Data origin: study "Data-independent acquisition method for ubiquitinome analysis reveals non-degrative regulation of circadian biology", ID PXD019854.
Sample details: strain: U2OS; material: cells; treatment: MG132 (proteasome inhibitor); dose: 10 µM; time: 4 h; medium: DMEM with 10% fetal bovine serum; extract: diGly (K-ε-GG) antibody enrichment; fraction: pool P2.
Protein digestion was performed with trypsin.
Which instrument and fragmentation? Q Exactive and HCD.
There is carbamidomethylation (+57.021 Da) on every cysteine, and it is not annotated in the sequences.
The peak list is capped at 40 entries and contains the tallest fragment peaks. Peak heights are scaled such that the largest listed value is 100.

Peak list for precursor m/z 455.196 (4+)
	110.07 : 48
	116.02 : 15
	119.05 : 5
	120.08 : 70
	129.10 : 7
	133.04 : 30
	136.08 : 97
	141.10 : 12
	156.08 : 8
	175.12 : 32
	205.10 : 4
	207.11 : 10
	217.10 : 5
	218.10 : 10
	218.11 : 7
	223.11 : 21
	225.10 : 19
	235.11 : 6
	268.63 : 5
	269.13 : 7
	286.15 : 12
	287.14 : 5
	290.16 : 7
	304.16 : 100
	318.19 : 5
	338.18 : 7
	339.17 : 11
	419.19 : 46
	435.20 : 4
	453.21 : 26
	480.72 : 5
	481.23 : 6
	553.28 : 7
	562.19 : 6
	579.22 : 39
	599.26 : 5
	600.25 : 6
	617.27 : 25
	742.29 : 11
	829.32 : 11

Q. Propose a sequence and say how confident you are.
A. HSLDM[+15.9949]K[+114.0429]FSYCDER
Match confidence: almost certain, 99%
Next best: n/a

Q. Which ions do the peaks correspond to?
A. 110.07 = H immonium, 120.08 = F immonium, 133.04 = C(cam) immonium, 136.08 = Y immonium, 175.12 = y1, 207.11 = internal FS-28, 217.10 = internal FS-18, 225.10 = b2, 235.11 = internal FS, 286.15 = y2-18, 287.14 = y2-17, 304.16 = y2, 338.18 = b3, 419.19 = y3, 435.20 = b4-18, 453.21 = b4, 562.19 = y4-17, 579.22 = y4, 600.25 = b5, 742.29 = y5, 829.32 = y6

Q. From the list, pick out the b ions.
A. b2, b3, b4 and b5.